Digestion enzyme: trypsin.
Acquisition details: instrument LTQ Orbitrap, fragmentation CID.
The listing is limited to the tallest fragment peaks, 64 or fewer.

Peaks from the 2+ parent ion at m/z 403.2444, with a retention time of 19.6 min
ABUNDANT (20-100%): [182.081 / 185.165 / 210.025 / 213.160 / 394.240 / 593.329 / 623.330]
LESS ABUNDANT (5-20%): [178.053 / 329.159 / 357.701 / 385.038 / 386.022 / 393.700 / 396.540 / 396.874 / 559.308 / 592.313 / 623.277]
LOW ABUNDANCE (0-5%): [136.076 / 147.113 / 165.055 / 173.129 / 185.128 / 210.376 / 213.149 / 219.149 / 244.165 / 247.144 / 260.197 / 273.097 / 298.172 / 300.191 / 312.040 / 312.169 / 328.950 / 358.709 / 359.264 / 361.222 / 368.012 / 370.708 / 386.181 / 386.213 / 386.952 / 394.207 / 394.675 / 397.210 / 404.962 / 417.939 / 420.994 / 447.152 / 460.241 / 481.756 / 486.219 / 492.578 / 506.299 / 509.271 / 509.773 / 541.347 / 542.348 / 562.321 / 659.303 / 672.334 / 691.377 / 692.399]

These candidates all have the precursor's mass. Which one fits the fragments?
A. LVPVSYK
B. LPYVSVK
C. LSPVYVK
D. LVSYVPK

D, that is, LVSYVPK. Matching the b and y ions to the spectrum gives 5 for A, 3 for B, 3 for C and 8 for D.

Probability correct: 0.90
Assigned peaks: 136.08 -> imm(Y); 147.11 -> y1; 185.17 -> a2; 213.16 -> b2; 244.17 -> y2; 300.19 -> b3; 394.24 -> p-H2O++; 506.30 -> y4; 562.32 -> b5; 593.33 -> y5; 692.40 -> y6